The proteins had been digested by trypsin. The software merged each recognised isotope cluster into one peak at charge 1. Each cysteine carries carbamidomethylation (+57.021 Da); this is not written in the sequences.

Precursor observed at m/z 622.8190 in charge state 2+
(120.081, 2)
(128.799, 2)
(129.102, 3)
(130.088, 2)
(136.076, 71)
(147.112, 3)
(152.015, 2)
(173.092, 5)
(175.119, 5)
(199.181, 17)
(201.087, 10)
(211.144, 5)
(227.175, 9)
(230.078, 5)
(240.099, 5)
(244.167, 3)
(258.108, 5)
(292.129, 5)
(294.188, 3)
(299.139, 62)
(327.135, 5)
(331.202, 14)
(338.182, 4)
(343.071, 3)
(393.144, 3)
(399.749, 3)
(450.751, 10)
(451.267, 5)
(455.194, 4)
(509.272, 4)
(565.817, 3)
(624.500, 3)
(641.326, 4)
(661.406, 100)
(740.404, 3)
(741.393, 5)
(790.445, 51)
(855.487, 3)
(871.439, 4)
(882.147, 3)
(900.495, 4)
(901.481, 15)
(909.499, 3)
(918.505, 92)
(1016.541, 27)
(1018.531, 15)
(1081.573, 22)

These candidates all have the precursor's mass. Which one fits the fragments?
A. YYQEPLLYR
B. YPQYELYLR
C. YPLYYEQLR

Result: A, YYQEPLLYR.

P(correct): 0.99
Fragment assignments:
  175.119 y1
  338.182 y2
  451.267 y3
  661.406 y5
  331.202 y5^2
  790.445 y6
  918.505 y7
  1081.573 y8
  327.135 b2
  455.194 b3
  900.495 y7-H2O
  901.481 y7-NH3
  450.751 y7-H2O^2
  299.139 a2
  199.181 int(LL-CO)
  211.144 int(PL)
  227.175 int(LL)
  240.099 int(QE-H2O)
  258.108 int(QE)
  292.129 int(YQ)
  136.076 Imm-Y